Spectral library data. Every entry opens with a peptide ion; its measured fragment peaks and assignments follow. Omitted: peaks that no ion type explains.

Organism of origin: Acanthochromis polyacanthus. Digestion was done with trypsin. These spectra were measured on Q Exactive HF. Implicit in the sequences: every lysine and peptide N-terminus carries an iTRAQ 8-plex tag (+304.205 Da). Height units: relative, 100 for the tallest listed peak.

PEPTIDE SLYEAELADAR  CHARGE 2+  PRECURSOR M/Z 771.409
246.16 [100] "y2"
175.12 [21] "y1"
392.24 [14] "b1"
1037.49 [9] "y9"
997.51 [8] "b6"
745.38 [6] "y7"
797.43 [6] "b4"
1150.58 [6] "y10"
505.33 [6] "b2"
1296.66 [6] "b9"
545.31 [6] "y5"
158.09 [6] "y1-NH3"
229.13 [5] "y2-NH3"
668.39 [5] "b3"
874.43 [5] "y8"
305.21 [5] "intact tag"
487.32 [3] "b2-H2O"
868.47 [3] "b5"
136.08 [3] "immonium Y"
477.33 [3] "a2"
112.09 [3] "immonium R-NH3"
640.40 [2] "a3"
344.16 [2] "y3-NH3"
361.18 [2] "y3"
102.06 [2] "immonium E"
1110.59 [2] "b7"
432.22 [2] "y4"
674.35 [2] "y6"
Confidence: 99%

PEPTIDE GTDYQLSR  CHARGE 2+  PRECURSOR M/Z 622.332
175.12 [100] "y1"
666.36 [78] "y5"
578.31 [59] "b3"
305.21 [31] "intact tag"
136.08 [28] "immonium Y"
869.43 [24] "b5"
158.09 [21] "y1-NH3"
362.23 [18] "b1"
112.09 [16] "immonium R-NH3"
101.07 [15] "immonium Q"
245.13 [15] "y2-NH3"
741.37 [14] "b4"
262.15 [12] "y2"
503.29 [10] "y4"
Confidence: 99%